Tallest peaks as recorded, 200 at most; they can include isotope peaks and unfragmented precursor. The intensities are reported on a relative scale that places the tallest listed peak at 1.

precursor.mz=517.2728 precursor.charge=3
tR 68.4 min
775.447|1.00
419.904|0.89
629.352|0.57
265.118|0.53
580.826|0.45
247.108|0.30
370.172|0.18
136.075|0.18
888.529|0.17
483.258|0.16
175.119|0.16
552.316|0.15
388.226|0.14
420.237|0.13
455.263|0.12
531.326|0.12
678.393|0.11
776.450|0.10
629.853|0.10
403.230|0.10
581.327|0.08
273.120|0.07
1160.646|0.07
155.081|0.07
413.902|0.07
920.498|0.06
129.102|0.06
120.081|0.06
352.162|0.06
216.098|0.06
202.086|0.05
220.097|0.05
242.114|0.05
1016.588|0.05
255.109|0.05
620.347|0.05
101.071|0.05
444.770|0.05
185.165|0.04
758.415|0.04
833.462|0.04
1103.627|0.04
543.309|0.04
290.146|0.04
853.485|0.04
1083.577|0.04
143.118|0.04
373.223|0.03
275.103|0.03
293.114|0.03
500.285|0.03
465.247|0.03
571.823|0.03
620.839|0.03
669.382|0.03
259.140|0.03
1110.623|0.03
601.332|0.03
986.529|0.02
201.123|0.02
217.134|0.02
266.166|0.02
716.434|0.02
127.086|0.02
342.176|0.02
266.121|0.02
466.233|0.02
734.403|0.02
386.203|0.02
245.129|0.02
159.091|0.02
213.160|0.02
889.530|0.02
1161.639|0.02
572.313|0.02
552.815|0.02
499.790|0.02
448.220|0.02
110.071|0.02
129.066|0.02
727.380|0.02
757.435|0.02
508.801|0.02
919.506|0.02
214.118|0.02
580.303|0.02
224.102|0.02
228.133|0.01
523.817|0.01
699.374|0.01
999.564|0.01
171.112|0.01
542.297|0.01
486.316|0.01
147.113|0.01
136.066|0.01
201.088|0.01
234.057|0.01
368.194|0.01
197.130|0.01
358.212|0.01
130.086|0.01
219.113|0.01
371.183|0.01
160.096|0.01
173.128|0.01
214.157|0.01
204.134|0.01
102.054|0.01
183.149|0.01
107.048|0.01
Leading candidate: EYPGSQLPFKLDR (99%)
Modifications: none
Calculated monoisotopic mass: 1548.7936 Da
Intensity explained: 79%
Bond coverage: 11 of 12
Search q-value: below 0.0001
Source protein: Rhoptry neck protein RON8 (RON8, S8F1T4)
Location: 816-828
Observed mass: 1548.797 Da
Peak assignments: 101.071 is Imm-Q; 102.054 is a1; 120.081 is Imm-F; 127.086 is int. PG-CO; 136.075 is Imm-Y; 155.081 is int. PG; 175.119 is y1; 216.098 is int. SQ; 217.134 is int. PF-CO; 224.102 is int. PGS-H2O; 242.114 is int. PGS; 245.129 is int. PF; 265.118 is a2; 266.121 is a2 isotope; 266.166 is y4++; 273.120 is y2-NH3; 275.103 is b2-H2O; 290.146 is y2; 293.114 is b2; 358.212 is int. LPF; 370.172 is int. PGSQ; 373.223 is int. PFK; 386.203 is y3-NH3; 388.226 is y6++; 403.230 is y3; 419.904 is y11+++; 420.237 is y11+++ isotope; 444.770 is y7++; 483.258 is int. PGSQL; 499.790 is y8-H2O++; 500.285 is y8-NH3++; 508.801 is y8++; 531.326 is y4; 543.309 is y9-H2O++; 552.316 is y9++; 552.815 is y9++ isotope; 571.823 is y10-H2O++; 572.313 is y10-NH3++; 580.826 is y10++; 581.327 is y10++ isotope; 601.332 is int. PFKLD; 620.347 is y11-H2O++; 620.839 is y11-NH3++; 629.352 is y11++; 629.853 is y11++ isotope; 678.393 is y5; 757.435 is y6-H2O; 758.415 is y6-NH3; 775.447 is y6; 776.450 is y6 isotope; 888.529 is y7; 889.530 is y7 isotope; 999.564 is y8-NH3; 1016.588 is y8; 1103.627 is y9; 1160.646 is y10

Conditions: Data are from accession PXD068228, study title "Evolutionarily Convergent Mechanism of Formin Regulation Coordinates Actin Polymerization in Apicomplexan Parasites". The sample was obtained from Toxoplasma gondii ME49. Conditions of this sample: strain: ME49; extract: in-gel tryptic digest. The digesting enzyme was trypsin. Which instrument? Orbitrap Eclipse.